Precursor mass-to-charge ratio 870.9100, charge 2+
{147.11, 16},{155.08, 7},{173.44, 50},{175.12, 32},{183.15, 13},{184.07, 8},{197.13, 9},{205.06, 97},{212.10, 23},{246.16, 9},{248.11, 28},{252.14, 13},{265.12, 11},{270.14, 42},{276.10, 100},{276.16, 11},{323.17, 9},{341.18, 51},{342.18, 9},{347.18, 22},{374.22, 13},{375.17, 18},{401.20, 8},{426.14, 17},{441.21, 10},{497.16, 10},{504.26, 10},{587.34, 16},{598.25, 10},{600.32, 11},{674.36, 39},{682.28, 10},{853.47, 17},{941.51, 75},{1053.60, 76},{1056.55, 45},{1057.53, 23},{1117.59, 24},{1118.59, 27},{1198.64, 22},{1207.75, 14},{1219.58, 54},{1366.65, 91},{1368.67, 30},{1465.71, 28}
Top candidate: M[Oxidation]GAVFM[Dioxidation]DAPVSGGVGAAR
Confidence: 0.90
Calculated monoisotopic mass: 1739.7971 Da | Precursor error: +4.8 ppm | Intensity explained: 59% | Cleavages seen: 10 of 17 | Species: Mus musculus | Precursor neutral mass: 1739.805 Da
Matched peaks: 175.12 y1; 246.16 y2; 374.22 y4; 674.36 y8; 941.51 y11; 1056.55 y12; 1219.58 y13; 1366.65 y14; 1465.71 y15; 205.06 b2; 276.10 b3; 375.17 b4; 853.47 y10-17; 212.10 b3-64; 248.11 a3; 197.13 PV internal; 341.18 PVSG internal; 426.14 FM[Dioxidation]D internal

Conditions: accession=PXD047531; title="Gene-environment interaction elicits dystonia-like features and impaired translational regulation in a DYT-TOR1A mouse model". Sample species: Mus musculus. Tissue lysed in RIPA buffer, acetone precipitated, reduced and alkylated, separated by SDS-PAGE, each lane cut into 15 slices and digested in-gel with trypsin; nanoLC-MS/MS on Orbitrap Fusion, 30 min C18 gradient, HCD, data-dependent label-free acquisition. Sample conditions: material: cerebral cortex; treatment: naive (no nerve injury); fraction: 5. The digest was prepared with trypsin. Instrument used: Orbitrap Fusion. Fragmentation used: HCD.